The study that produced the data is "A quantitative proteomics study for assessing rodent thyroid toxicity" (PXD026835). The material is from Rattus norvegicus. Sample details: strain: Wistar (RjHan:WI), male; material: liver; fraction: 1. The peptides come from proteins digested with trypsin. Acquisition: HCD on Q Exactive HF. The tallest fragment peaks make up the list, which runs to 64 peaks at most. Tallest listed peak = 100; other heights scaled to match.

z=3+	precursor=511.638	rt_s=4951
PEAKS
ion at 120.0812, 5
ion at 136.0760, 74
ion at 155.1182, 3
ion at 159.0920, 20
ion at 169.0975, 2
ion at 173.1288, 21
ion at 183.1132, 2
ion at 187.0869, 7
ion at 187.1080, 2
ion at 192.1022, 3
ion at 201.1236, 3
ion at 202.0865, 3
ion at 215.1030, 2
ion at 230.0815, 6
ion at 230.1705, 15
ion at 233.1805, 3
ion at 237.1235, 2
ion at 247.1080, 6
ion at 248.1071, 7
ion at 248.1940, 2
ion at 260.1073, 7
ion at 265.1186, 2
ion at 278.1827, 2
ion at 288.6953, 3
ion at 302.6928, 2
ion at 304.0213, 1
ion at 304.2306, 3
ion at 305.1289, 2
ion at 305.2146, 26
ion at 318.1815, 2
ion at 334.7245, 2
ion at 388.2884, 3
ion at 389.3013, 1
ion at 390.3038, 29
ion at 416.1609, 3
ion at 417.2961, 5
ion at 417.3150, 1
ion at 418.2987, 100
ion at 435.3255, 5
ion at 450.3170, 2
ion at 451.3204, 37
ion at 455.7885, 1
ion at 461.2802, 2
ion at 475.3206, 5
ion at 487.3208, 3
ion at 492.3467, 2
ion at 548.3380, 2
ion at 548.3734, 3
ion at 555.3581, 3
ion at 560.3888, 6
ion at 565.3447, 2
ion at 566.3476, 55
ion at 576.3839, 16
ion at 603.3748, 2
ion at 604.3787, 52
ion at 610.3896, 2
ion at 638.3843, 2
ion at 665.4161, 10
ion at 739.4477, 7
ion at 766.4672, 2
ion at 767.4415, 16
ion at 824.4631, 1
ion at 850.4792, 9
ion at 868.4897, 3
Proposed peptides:
1) [TMTpro]-LWYTVDK[TMTpro] [very strong]
Elemental formula: C61[13C]14H115N11[15N]4O18 | Calculated mass: 1531.8896 Da | Intensity explained: 79% | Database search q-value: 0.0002 | Protein match: NADH-cytochrome b5 reductase 3 (Cyb5r3, P20070) | Species: Rattus norvegicus | Observed mass: 1531.892 Da | Order not fixed by the main ion series: none
Ions assigned:
* 451.3204 = y1
* 566.3476 = y2
* 665.4161 = y3
* 766.4672 = y4
* 418.2987 = b1
* 604.3787 = b2
* 767.4415 = b3
* 868.4897 = b4
* 548.3380 = y2-18
* 850.4792 = b4-18
* 390.3038 = a1
* 576.3839 = a2
* 739.4477 = a3
* 173.1288 = int. TV-28
* 183.1132 = int. TV-18
* 187.1080 = int. VD-28
* 201.1236 = int. TV
* 215.1030 = int. VD
* 237.1235 = int. YT-28
* 247.1080 = int. YT-18
* 265.1186 = int. YT
* 136.0760 = Imm-Y
* 159.0920 = Imm-W
* 305.2146 = cleaved tag